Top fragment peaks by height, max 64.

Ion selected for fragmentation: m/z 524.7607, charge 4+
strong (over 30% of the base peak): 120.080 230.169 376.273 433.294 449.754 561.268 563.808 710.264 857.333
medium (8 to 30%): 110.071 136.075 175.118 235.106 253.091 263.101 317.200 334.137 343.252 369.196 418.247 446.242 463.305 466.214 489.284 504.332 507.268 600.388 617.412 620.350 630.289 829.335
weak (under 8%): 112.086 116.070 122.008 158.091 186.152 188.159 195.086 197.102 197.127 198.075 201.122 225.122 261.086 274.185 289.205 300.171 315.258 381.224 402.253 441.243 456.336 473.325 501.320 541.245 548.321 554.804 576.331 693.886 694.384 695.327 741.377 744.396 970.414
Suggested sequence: [TMT6plex]-SEDC[Methylthio]FILDHGRDGK[TMT6plex], 0.99
Elemental formula: C83[13C]8H144N22[15N]2O28S2
Calculated mass: 2095.0232 Da
Bond coverage: 12 of 13
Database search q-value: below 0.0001
Stretches of unproven order: G10-R11
Ion assignments:
y1 +K[TMT6plex]	376.273
y2 +G	433.294
y3 +D	548.321
y5++ +GR	381.224
y6++ +H	449.754
y6+++	300.171
y7++ +D	507.268
y8++ +L	563.808
y9++ +I	620.350
y10++ +F	693.886
b1 +[TMT6plex]-S	317.200
b2 +E	446.242
b3 +D	561.268
b4 +C[Methylthio]	710.264
b5 +F	857.333
b6 +I	970.414
y6-NH3++	441.243
y8-H2O++	554.804
a1	289.205
a2	418.247
a5	829.335
internal-HG	195.086
internal-DH	253.091
internal-DHGR	466.214
immonium H	110.071
immonium R-NH3	112.086
immonium F	120.080
tag ion	230.169
y10++ isotope	694.384

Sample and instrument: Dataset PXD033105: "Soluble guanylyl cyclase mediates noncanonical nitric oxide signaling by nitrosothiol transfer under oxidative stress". Organisms in this study: Mus musculus and Rattus norvegicus. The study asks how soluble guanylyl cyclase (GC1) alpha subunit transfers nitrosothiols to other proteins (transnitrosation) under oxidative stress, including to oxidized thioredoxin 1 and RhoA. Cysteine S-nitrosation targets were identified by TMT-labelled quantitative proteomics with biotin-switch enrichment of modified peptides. Cleaved with trypsin. Instrument for these spectra: Q Exactive HF.